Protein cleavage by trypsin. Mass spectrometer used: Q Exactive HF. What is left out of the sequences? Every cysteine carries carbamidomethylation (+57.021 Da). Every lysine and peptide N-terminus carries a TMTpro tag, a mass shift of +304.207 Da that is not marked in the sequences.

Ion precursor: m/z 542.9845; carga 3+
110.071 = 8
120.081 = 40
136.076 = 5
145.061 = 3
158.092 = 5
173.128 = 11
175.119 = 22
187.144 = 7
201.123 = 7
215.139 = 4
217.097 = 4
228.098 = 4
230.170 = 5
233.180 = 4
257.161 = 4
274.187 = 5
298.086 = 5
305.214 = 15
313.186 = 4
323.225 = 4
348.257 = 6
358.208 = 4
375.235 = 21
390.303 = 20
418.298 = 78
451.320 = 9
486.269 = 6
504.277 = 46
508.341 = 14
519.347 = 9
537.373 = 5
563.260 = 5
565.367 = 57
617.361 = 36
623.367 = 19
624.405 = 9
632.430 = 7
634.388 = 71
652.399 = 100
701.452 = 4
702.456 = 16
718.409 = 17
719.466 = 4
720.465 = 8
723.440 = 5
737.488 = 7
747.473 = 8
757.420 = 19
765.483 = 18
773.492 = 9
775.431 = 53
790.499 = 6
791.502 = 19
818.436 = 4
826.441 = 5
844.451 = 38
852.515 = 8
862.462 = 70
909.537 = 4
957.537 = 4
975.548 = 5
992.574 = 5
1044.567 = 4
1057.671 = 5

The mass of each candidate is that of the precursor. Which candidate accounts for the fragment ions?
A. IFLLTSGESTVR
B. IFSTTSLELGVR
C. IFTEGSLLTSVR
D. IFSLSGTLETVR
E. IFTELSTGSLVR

Candidate D. How many b and y ions match? 5 for A, 6 for B, 4 for C, 15 for D and 4 for E.

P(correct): 0.99
Peak labels:
  120.081 imm(F)
  145.061 internal SG
  158.092 y(1)-NH3+
  173.128 internal SL-CO
  175.119 y(1)+
  187.144 internal TL-CO
  201.123 internal SL
  215.139 internal TL
  257.161 y(2)-NH3+
  274.187 y(2)+
  305.214 tag ion
  358.208 y(3)-NH3+
  375.235 y(3)+
  390.303 a(1)+
  418.298 b(1)+
  486.269 y(4)-H2O+
  504.277 y(4)+
  537.373 a(2)+
  565.367 b(2)+
  617.361 y(5)+
  624.405 a(3)+
  634.388 b(3)-H2O+
  652.399 b(3)+
  718.409 y(6)+
  737.488 a(4)+
  747.473 b(4)-H2O+
  757.420 y(7)-H2O+
  765.483 b(4)+
  775.431 y(7)+
  844.451 y(8)-H2O+
  852.515 b(5)+
  862.462 y(8)+
  909.537 b(6)+
  957.537 y(9)-H2O+
  975.548 y(9)+
  992.574 b(7)-H2O+
  1044.567 y(10)-H2O+
Another precursor seems to contribute: LTLSALVDGK, 3+, precursor 542.34. Ions: y(1)+ 451.320, y(2)+ 508.341, b(2)+ 519.347, y(3)+ 623.367, b(3)+ 632.430, b(4)+ 719.466, b(5)+ 790.499